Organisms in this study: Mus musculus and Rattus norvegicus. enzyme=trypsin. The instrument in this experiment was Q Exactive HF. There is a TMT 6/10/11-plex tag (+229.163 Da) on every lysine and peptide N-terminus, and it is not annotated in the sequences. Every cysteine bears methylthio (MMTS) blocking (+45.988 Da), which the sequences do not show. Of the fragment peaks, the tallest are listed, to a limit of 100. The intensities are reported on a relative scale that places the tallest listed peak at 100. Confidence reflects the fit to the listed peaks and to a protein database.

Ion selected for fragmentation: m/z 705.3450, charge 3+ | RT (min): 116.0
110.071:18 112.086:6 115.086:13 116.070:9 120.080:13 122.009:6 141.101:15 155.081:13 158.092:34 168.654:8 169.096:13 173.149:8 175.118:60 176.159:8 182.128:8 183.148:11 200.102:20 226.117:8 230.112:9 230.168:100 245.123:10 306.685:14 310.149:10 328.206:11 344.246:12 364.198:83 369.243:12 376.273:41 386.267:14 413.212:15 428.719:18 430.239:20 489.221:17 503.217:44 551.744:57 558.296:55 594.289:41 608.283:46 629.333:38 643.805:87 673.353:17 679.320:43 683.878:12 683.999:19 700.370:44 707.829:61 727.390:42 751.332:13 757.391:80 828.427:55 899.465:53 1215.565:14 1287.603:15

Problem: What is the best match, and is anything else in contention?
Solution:
- RPEDECPIAAGAAGAPASR - 99%

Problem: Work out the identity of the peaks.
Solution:
- 112.086: immonium R-NH3
- 141.101: AP-CO internal
- 158.092: y1-NH3
- 169.096: AP internal
- 175.118: y1
- 200.102: AAG internal
- 226.117: GAP internal
- 230.168: cleaved tag
- 245.123: y2-NH3
- 306.685: b3^2
- 364.198: b4^2
- 386.267: b1
- 413.212: y4-NH3
- 428.719: b5^2
- 430.239: y4
- 503.217: b6^2
- 551.744: b7^2
- 558.296: y6
- 608.283: b8^2
- 629.333: y7
- 643.805: b9^2
- 679.320: b10^2
- 700.370: y8
- 707.829: b11^2
- 727.390: b4
- 757.391: y9
- 828.427: y10
- 899.465: y11
- 1215.565: b8

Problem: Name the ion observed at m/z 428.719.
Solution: The peak at m/z 428.719 is assigned to b5^2, which represents the first 5 residues (RPEDE), charge 2+.

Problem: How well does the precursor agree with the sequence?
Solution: The error is -5.5 ppm, given a calculated m/z of 705.3489.